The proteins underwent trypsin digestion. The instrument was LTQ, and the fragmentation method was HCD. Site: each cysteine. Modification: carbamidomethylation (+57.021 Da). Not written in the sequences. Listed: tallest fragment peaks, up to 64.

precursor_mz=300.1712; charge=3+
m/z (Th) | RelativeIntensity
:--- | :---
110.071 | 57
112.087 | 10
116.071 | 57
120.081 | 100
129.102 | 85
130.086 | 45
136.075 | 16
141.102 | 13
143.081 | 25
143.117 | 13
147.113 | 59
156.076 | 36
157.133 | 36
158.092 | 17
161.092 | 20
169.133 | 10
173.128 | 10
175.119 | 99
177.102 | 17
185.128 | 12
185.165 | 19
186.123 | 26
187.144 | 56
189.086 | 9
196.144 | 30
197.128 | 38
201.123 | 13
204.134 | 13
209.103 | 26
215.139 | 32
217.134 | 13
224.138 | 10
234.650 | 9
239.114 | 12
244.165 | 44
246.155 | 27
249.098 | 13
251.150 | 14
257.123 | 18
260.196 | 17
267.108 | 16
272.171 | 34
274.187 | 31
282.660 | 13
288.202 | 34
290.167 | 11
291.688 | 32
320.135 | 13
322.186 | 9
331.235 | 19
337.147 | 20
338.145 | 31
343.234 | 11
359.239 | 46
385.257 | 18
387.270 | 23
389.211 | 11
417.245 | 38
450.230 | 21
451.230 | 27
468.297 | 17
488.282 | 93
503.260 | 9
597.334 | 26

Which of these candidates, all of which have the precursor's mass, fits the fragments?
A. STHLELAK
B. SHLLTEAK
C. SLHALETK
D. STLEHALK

Answer: D
Ion types: b and y; matched: 3 for A, 1 for B, 2 for C and 7 for D.

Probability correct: 99%
Peak annotations:
- 110.071: immonium H
- 129.102: y1-H2O
- 130.086: y1-NH3
- 147.113: y1
- 161.092: a2
- 189.086: b2
- 234.650: y4 2+
- 260.196: y2
- 290.167: y5-H2O 2+
- 331.235: y3
- 468.297: y4
- 597.334: y5